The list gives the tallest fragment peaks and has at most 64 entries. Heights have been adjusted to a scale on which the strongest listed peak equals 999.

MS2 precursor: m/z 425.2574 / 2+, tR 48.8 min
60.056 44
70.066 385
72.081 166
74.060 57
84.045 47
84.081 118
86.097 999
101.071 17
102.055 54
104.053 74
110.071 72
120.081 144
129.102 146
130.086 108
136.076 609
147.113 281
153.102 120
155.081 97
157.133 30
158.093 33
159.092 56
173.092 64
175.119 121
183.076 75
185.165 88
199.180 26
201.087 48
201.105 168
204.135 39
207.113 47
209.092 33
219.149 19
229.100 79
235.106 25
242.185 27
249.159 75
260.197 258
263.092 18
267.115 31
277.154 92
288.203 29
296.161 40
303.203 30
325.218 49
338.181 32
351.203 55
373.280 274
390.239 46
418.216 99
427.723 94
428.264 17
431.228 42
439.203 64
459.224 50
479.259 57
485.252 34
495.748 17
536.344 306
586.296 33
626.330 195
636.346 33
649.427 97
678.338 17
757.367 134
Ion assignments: 147.113 y1+ +K, 260.197 y2+ +L, 373.280 y3+ +L, 536.344 y4+ +Y, 649.427 y5+ +L, 325.218 y5++, 201.087 b2+ +EA, 129.102 y1-H2O+, 130.086 y1-NH3+, 242.185 y2-H2O+, 183.076 b2-H2O+, 296.161 b3-H2O+, 459.224 b4-H2O+, 102.055 a1+, 173.092 a2+, 249.159 internal LY-CO, 277.154 internal LY, 390.239 internal LYL, 84.045 E-H2O immonium, 84.081 K-NH3 immonium, 86.097 L/I immonium, 136.076 Y immonium
ID: EALYLLK (prob. 99%)
Mods: none | Elemental formula: C41H68N8O11 | Monoisotopic mass: 848.5008 Da | Matched intensity: 56% | Stretches of unproven order: E1-A2

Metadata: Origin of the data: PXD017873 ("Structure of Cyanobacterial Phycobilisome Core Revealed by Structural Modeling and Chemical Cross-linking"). The sample was prepared from Synechocystis sp. PCC 6803 substr. GT-S. Experimental condition: treatment: BS3 chemical cross-linking. The protease here was trypsin. The measurements were made on Q Exactive HF.